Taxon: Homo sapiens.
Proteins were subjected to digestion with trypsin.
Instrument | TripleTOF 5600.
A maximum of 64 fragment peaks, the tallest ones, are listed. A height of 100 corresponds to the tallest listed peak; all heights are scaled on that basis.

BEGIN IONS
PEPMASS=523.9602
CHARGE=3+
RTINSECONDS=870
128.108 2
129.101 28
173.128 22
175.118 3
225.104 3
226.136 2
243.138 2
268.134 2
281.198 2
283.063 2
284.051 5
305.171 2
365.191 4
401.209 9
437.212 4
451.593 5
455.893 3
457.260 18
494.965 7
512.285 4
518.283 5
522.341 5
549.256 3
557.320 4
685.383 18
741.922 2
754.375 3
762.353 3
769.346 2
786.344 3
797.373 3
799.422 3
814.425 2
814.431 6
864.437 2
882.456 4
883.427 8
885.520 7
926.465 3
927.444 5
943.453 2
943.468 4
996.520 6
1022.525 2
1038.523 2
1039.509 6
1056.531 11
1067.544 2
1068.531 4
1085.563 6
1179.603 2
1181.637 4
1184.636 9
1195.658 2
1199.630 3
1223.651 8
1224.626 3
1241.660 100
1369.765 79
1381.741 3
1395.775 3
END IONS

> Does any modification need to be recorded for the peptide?
No.

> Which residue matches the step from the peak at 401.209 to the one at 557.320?
The gap amounts to 156.111; the matching residue is arginine (R) at residue mass 156.101.

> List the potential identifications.
SIKGKLEEQRPER (confident)

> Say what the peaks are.
1241.66 y10 | 1369.77 y11 | 173.13 a2 | 685.38 y5 | 457.26 y11^3 | 1056.53 y8 | 1184.64 y9 | 401.21 y3 | 1223.65 y10-18 | 885.52 b8 | 996.52 b9-17 | 1039.51 y8-17 | 518.28 precursor-17^3 | 557.32 y4 | 175.12 y1 | 1224.63 y10-17 | 1395.78 b12 | 741.92 y12^2 | 814.43 y6 | 943.45 y7 | 1038.52 y8-18